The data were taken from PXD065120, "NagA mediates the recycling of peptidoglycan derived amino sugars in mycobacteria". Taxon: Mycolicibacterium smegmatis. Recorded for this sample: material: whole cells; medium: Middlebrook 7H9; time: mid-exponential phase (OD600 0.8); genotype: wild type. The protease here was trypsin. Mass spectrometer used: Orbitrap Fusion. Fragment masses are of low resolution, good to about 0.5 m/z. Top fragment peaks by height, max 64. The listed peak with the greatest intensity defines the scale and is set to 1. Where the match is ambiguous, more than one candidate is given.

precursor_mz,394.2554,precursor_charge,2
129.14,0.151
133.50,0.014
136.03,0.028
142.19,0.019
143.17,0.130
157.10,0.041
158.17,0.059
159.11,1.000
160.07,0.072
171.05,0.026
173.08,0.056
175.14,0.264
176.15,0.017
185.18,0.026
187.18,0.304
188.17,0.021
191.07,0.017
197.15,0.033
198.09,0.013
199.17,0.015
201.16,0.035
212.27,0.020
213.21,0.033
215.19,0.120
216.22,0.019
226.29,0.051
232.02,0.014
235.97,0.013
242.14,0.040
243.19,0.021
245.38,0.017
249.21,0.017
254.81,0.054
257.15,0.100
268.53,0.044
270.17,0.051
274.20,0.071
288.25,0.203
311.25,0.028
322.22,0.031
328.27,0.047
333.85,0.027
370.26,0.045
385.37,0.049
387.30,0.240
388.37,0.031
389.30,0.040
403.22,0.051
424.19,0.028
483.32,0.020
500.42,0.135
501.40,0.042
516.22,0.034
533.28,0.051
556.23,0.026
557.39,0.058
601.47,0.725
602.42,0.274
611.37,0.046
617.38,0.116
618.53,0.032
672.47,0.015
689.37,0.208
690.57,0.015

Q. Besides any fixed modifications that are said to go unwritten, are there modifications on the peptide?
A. The answer is no.

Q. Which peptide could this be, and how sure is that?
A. SVTLLVR, probability 99%

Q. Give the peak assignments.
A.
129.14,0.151 ?
133.50,0.014 ?
136.03,0.028 ?
142.19,0.019 ?
143.17,0.130 ?
157.10,0.041 ?
158.17,0.059 y1-NH3
159.11,1.000 a2
160.07,0.072 ?
171.05,0.026 ?
173.08,0.056 ?
175.14,0.264 y1
176.15,0.017 ?
185.18,0.026 ?
187.18,0.304 b2
188.17,0.021 ?
191.07,0.017 ?
197.15,0.033 ?
198.09,0.013 ?
199.17,0.015 ?
201.16,0.035 ?
212.27,0.020 ?
213.21,0.033 ?
215.19,0.120 ?
216.22,0.019 ?
226.29,0.051 ?
232.02,0.014 ?
235.97,0.013 ?
242.14,0.040 ?
243.19,0.021 ?
245.38,0.017 ?
249.21,0.017 ?
254.81,0.054 ?
257.15,0.100 y2-NH3
268.53,0.044 ?
270.17,0.051 b3-H2O
274.20,0.071 y2
288.25,0.203 b3
311.25,0.028 ?
322.22,0.031 ?
328.27,0.047 ?
333.85,0.027 ?
370.26,0.045 y3-NH3
385.37,0.049 ?
387.30,0.240 y3
388.37,0.031 y3 isotope
389.30,0.040 ?
403.22,0.051 ?
424.19,0.028 ?
483.32,0.020 ?
500.42,0.135 y4
501.40,0.042 y4 isotope
516.22,0.034 ?
533.28,0.051 ?
556.23,0.026 ?
557.39,0.058 ?
601.47,0.725 y5
602.42,0.274 y5 isotope
611.37,0.046 ?
617.38,0.116 ?
618.53,0.032 ?
672.47,0.015 ?
689.37,0.208 ?
690.57,0.015 ?

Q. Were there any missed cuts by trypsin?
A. No.

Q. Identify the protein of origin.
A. Response regulator receiver modulated FAD-dependent pyridine nucleotide-disulfide oxidoreductase (MSMEI_1480, I7FGH9), residues 408 to 414 (other genes whose proteins hold it: 1).